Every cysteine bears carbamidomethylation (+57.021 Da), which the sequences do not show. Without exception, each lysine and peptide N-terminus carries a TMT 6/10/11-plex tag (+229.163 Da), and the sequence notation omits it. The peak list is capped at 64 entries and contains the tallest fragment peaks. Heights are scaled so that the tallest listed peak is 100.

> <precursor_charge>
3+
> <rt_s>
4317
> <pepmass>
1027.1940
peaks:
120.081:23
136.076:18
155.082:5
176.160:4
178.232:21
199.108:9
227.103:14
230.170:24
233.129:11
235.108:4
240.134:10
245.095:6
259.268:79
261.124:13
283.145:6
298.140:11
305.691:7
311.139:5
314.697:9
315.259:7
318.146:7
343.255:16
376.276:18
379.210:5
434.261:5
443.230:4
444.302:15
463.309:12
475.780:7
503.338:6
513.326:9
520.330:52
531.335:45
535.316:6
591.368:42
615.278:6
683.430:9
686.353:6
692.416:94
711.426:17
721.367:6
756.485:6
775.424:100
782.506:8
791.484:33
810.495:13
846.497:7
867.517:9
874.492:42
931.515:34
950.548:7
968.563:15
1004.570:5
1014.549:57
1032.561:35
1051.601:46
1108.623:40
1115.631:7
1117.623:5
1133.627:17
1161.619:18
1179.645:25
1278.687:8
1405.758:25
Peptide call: ITSPM(+15.99)VGTFYASSSPEAGPYVTAGSK
P(correct): 99%
Formula: C132[13C]8H217N29[15N]2O44S
Calculated mass: 3078.5625 Da
Mass error: -0.8 ppm
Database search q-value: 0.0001
Species: Bacillus subtilis
Observed mass: 3078.560 Da
Peak identities: 775.424 is b5, 692.416 is y5, 1014.549 is b8-H2O, 520.330 is y3, 1051.601 is y8, 531.335 is b3, 874.492 is b6, 591.368 is y4, 1108.623 is y9, 1032.561 is b8, 931.515 is b7, 791.484 is y6, 1405.758 is y12, 230.170 is tag ion, 120.081 is immonium F, 376.276 is y1, 1161.619 is b9-H2O, 136.076 is immonium Y, 711.426 is b5-CH4SO, 343.255 is b1, 444.302 is b2, 968.563 is b8-CH4SO, 227.103 is int. PE, 261.124 is int. PY, 810.495 is b6-CH4SO, 463.309 is y2, 233.129 is int. PY-CO, 298.140 is int. PEA, 199.108 is int. PE-CO, 513.326 is b3-H2O, 867.517 is b7-CH4SO, 1115.631 is b9-CH4SO, 846.497 is a6, 315.259 is a1, 318.146 is int. GPY, 615.278 is int. PEAGPY, 503.338 is a3, 283.145 is int. FY-CO, 245.095 is int. PM(+15.99), 311.139 is int. FY, 1004.570 is a8, 155.082 is int. GP, 235.108 is int. YA

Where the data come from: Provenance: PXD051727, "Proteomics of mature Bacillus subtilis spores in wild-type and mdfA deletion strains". Source species: Bacillus subtilis PY79. Digest: trypsin. Source instrument: Orbitrap Fusion.